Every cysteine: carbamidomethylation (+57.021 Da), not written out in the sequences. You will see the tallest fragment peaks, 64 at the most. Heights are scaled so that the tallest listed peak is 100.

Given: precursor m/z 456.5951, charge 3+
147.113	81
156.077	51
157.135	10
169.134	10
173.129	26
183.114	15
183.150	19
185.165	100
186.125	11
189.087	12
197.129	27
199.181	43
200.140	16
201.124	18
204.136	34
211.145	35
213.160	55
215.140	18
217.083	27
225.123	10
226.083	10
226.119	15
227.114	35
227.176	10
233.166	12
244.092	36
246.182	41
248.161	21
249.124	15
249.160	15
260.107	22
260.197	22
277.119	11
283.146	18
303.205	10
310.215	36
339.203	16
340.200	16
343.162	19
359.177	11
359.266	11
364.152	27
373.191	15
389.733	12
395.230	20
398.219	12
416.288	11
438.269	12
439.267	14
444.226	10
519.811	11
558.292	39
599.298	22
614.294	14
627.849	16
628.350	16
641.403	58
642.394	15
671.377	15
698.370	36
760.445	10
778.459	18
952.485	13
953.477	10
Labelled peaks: 147.113 y1, 641.403 y6, 204.136 y2, 364.152 int SEF, 173.129 a2, 201.124 b2, 778.459 y7, 628.350 y11++ isotope, 627.849 y11++, 339.203 int PQL, 183.114 b2-H2O, 952.485 b8, 398.219 int FLH, 389.733 y7++, 416.288 y4, 519.811 y9++, 186.125 y2-H2O, 303.205 y3
Peptide call: LSEFLHPQLVGK
Confidence in the match: high
Elemental formula: C64H102N16O17 | Mass error: +1.9 ppm | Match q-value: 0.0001 | Precursor neutral mass: 1366.763 Da | Stretches of unproven order: F4-L5, P7-Q8

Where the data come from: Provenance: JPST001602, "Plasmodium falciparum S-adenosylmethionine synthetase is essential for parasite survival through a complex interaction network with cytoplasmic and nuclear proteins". Sample conditions: organism: Plasmodium falciparum; strain: NF54; extract: streptavidin pull-down of biotinylated proteins; method: nanoLC-MS/MS Orbitrap Exploris 480 DDA positive mode. Proteins were subjected to digestion with trypsin. Fragmentation | HCD.